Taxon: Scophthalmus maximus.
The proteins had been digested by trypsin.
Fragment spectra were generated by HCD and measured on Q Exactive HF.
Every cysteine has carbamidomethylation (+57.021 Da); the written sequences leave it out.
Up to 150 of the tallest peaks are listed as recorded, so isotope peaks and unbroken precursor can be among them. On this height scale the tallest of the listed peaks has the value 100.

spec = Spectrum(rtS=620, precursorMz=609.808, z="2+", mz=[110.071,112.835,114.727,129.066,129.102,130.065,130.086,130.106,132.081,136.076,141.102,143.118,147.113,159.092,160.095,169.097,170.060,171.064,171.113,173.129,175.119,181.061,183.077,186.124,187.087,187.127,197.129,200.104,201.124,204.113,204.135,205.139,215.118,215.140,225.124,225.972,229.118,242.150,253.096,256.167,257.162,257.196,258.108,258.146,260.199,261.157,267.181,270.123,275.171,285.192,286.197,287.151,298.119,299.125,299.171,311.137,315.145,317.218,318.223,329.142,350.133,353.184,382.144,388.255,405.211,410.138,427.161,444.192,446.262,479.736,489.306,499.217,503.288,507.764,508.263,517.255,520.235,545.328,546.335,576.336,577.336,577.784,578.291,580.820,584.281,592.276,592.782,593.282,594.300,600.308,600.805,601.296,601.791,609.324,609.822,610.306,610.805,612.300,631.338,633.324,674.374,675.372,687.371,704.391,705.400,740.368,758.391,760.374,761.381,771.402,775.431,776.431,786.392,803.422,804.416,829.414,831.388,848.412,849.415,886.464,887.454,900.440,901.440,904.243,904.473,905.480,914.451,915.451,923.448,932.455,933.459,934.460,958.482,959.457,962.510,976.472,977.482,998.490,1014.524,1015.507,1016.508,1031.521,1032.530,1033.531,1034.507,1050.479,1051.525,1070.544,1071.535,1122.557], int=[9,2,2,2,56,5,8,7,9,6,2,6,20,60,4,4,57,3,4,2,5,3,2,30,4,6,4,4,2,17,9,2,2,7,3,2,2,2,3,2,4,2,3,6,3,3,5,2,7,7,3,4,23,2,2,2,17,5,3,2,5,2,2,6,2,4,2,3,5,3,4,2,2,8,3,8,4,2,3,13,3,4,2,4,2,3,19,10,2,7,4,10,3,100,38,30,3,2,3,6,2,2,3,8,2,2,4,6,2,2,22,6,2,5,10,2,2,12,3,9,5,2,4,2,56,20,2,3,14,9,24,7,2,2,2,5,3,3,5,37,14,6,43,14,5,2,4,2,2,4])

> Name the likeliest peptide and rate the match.
WQEAQSTLQK
Reliability: 99%
Alternatives: n/a

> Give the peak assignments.
129.102 -> y1-18, 130.086 -> y1-17, 130.106 -> y1-18 M+1, 147.113 -> y1, 159.092 -> imm W, 160.095 -> imm W M+1, 197.129 -> int TL-18, 200.104 -> int AQ, 215.140 -> int TL, 242.150 -> int LQ, 257.162 -> y2-18, 258.108 -> int QE, 258.146 -> y2-17, 275.171 -> y2, 287.151 -> a2, 298.119 -> b2-17, 299.125 -> b2-17 M+1, 315.145 -> b2, 388.255 -> y3, 427.161 -> b3-17, 444.192 -> b3, 489.306 -> y4, 507.764 -> y9-18(2+), 508.263 -> y9-18(2+) M+1, 576.336 -> y5, 577.336 -> y5 M+1, 601.296 -> p-17(2+), 687.371 -> y6-17, 704.391 -> y6, 705.400 -> y6 M+1, 775.431 -> y7, 776.431 -> y7 M+1, 886.464 -> y8-18, 887.454 -> y8-17, 904.473 -> y8, 905.480 -> y8 M+1, 1014.524 -> y9-18, 1015.507 -> y9-17, 1016.508 -> y9-17 M+1, 1032.530 -> y9, 1033.531 -> y9 M+1

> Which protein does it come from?
Small ribosomal subunit protein eS17 (F2P81_004240, A0A6A4TA74), residues 1328 to 1337 (other genes whose proteins hold it: 2).